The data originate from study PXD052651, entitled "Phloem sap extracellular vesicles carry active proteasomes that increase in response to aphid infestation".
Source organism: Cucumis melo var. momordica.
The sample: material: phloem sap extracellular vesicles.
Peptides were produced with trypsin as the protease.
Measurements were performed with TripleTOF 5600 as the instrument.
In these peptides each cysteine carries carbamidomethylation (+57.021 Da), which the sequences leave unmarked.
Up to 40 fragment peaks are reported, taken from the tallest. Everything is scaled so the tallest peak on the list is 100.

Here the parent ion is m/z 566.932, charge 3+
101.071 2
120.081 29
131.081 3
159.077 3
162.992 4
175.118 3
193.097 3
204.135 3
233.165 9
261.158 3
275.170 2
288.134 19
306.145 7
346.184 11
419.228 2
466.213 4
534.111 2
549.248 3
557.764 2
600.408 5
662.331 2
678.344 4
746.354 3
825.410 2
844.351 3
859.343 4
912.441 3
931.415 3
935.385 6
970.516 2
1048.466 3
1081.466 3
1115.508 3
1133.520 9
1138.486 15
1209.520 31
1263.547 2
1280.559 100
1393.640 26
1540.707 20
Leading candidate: GTFIAAGGYDREDGNR
Est. probability: 99%
Not ruled out: none found
Chemical formula: C71H107N23O26
Matched intensity: 80%
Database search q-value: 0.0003
Source protein: 12-oxophytodienoate reductase 2-like (E6C27_scaffold485G00730, A0A5A7VPK0)
Protein positions: 299-314
Protein's organism: Cucumis melo
Measured neutral mass: 1697.774 Da
Stretches of unproven order: G1-T2, G8-D10, R11-D13, G14-N15
Explained peaks: y1 175.118, y3 346.184, y6 746.354, y9 1081.466, y10 1138.486, y11 1209.520, y12 1280.559, y13 1393.640, y14 1540.707, b2 159.077, b3 306.145, b4 419.228, y7-17 844.351, y12-17 1263.547, b3-18 288.134, a2 131.081, int FI-28 233.165, int FI 261.158, Imm-F 120.081